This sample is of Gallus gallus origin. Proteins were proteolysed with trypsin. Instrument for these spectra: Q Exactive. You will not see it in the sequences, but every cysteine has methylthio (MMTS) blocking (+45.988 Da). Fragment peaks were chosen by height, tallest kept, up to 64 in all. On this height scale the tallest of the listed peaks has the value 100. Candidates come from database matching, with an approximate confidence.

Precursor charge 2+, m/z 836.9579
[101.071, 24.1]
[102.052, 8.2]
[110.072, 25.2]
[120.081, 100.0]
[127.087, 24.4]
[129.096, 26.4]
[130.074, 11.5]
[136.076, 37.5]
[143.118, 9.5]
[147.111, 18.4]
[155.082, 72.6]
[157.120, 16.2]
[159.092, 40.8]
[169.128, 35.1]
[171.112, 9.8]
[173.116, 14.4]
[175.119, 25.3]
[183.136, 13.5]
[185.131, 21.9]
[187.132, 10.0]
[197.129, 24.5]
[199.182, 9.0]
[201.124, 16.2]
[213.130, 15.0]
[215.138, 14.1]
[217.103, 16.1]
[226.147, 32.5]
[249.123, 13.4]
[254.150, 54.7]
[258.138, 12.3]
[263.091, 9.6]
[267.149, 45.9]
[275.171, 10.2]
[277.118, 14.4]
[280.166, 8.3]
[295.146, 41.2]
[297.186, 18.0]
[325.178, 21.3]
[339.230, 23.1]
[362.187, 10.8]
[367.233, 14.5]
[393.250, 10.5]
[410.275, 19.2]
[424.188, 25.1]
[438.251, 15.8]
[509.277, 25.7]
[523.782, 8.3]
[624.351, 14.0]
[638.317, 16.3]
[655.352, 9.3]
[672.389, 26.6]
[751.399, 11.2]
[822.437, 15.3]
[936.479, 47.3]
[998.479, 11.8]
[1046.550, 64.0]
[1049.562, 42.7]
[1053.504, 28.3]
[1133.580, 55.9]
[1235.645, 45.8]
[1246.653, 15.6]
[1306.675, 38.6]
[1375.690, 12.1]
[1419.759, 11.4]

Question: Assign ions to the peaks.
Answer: 147.111 y1; 275.171 y2; 509.277 y4; 638.317 y5; 751.399 y6; 822.437 y7; 936.479 y8; 1049.562 y9; 1235.645 y10; 1306.675 y11; 1419.759 y12; 155.082 b2; 254.150 b3; 367.233 b4; 624.351 b6; 127.087 a2; 101.071 immonium Q; 136.076 immonium Y; 159.092 immonium W

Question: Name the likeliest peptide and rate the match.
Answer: GPVLAWLNALEAYQK
Estimated confidence: high
Runners-up: none in contention

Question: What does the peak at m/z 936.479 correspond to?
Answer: The signal at m/z 936.479 corresponds to y8, namely the last 8 residues (NALEAYQK), charge 1+.